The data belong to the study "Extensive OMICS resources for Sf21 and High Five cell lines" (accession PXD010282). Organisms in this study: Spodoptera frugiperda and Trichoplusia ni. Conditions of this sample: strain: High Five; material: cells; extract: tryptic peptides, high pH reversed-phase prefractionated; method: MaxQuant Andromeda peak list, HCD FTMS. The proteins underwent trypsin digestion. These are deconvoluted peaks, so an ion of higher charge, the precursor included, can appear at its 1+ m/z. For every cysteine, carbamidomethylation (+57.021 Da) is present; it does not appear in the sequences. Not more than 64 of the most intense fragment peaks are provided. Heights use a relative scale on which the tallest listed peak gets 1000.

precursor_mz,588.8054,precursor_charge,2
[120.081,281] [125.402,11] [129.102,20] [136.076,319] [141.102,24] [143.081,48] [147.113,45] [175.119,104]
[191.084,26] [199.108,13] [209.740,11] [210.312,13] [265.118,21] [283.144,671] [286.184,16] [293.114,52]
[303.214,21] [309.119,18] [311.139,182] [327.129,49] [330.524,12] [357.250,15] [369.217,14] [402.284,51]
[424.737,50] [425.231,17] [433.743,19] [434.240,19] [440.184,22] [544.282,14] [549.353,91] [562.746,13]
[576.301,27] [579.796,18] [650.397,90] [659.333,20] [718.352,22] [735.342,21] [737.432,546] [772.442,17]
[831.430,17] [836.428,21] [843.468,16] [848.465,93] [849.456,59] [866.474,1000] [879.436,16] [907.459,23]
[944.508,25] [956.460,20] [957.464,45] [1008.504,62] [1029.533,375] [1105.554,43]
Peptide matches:
1) FYESTFVKR 99%
Modified residues: none
Monoisotopic mass: 1175.5975 Da
Precursor mass error: -1.1 ppm
Share of listed intensity explained: 85%
Bond coverage: 8 of 8
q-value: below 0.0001
Organism: Trichoplusia ni
Order not shown by the fragments: none
Ion assignments: 120.081 immonium F | 136.076 immonium Y | 175.119 y1 | 265.118 internal YE-CO | 283.144 a2 | 286.184 y2-NH3 | 293.114 internal YE | 303.214 y2 | 311.139 b2 | 369.217 y6^2 | 402.284 y3 | 424.737 y7-H2O^2 | 425.231 y7-NH3^2 | 433.743 y7^2 | 440.184 b3 | 549.353 y4 | 579.796 p-H2O^2 | 650.397 y5 | 737.432 y6 | 848.465 y7-H2O | 849.456 y7-NH3 | 866.474 y7 | 1029.533 y8